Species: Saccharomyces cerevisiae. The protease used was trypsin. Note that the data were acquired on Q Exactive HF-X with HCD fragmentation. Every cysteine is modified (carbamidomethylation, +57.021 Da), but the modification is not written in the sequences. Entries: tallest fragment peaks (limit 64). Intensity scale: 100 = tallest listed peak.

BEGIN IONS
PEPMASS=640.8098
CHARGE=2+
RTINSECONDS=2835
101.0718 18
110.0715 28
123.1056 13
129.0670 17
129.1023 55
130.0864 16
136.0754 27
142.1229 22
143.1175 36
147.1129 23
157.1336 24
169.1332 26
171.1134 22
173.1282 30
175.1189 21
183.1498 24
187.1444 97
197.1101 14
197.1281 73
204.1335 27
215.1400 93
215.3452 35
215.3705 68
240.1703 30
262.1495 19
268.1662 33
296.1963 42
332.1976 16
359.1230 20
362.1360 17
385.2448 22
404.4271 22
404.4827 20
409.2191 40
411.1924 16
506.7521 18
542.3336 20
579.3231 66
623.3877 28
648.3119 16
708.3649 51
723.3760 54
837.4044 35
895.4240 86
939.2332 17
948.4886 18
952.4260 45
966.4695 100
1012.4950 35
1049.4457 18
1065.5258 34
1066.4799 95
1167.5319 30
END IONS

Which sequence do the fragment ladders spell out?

The precursor at m/z 640.8098, charge 2+, has a neutral mass of 1279.605 Da.

For the y series, read from the C-terminus and start from water plus a proton (19.018):
y1 175.1189: +156.1011 = R
y2 262.1495: +87.0306 = S
y3 409.2191: +147.0696 = F
y5 579.3231: +170.1040 = a gap consistent with A + V, or G + L/I
y6 708.3649: +129.0418 = E
y7 837.4044: +129.0395 = E
y8 952.4260: +115.0216 = D
y9 1066.4799: +114.0539 = N
y10 1167.5319: +101.0520 = T
How far from the last y ion to MH+? 113.08 = L/I

These singly charged ions give only part of the sequence: LTNDEE[gap 170.1040]FSR. Mass does not tell L from I, so L stands for either.

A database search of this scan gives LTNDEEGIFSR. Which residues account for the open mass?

The gap of 170.1040 is GI, calculated 170.106.
The peptide's calculated mass is 1279.604 Da.

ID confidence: almost certain
Explained peaks:
- a(2), 187.1444
- y(9), 1066.4799
- b(2), 215.1400
- b(2)-H2O, 197.1281
- y(5), 579.3231
- y(6), 708.3649
- y(8), 952.4260
- y(3), 409.2191
- y(7), 837.4044
- y(10), 1167.5319
- y(1), 175.1189
- y(2), 262.1495
- y(9)-NH3, 1049.4457